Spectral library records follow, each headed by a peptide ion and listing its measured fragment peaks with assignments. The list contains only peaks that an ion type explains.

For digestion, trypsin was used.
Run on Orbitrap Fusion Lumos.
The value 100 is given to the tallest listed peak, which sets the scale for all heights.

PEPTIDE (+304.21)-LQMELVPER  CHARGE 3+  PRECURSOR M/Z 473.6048
• 175.118/29 (y1)
• 201.110/8 (y3²⁺)
• 227.102/9 (int. PE)
• 233.095/3 (int. ME-CO)
• 261.090/8 (int. ME)
• 287.134/3 (y2-NH3)
• 304.161/6 (y2)
• 305.214/16 (intact tag)
• 383.203/6 (y3-H2O)
• 384.187/32 (y3-NH3)
• 390.303/12 (a1)
• 401.213/91 (y3)
• 418.298/70 (b1)
• 483.254/3 (y4-NH3)
• 500.281/37 (y4)
• 518.361/9 (a2)
• 529.329/3 (b2-NH3)
• 546.356/100 (b2)
• 613.365/56 (y5)
• 649.401/6 (a3)
• 660.368/4 (b3-NH3)
• 677.396/34 (b3)
• 724.396/10 (y6-H2O)
• 742.407/27 (y6)
• 778.445/6 (a4)
• 789.412/7 (b4-NH3)
• 806.438/42 (b4)
• 873.447/17 (y7)
• 919.521/8 (b5)
Match probability: 99%

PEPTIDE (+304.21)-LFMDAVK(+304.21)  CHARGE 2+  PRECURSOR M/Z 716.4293
• 305.214/44 (intact tag)
• 390.302/33 (a1)
• 418.297/87 (b1)
• 451.319/100 (y1)
• 537.371/9 (a2)
• 550.387/33 (y2)
• 565.364/44 (b2)
• 621.423/73 (y3)
• 696.405/29 (b3)
• 736.450/33 (y4)
• 811.431/96 (b4)
• 867.492/23 (y5)
• 882.468/55 (b5)
• 981.536/57 (b6)
• 1014.558/55 (y6)
Match probability: 99%

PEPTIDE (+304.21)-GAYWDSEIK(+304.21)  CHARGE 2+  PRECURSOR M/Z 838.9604
• 305.213/27 (intact tag)
• 362.236/23 (b1)
• 405.278/23 (a2)
• 433.272/55 (b2)
• 451.319/92 (y1)
• 564.403/51 (y2)
• 568.341/12 (a3)
• 596.340/69 (b3)
• 693.446/16 (y3)
• 754.421/15 (a4)
• 780.479/93 (y4)
• 782.413/34 (b4)
• 829.947/14 (prec-H2O²⁺)
• 895.505/35 (y5)
• 897.439/100 (b5)
• 984.477/17 (b6)
• 1081.582/38 (y6)
• 1085.520/17 (a7)
• 1113.516/93 (b7)
• 1226.598/36 (b8)
• 1244.641/19 (y7)
Match probability: 99%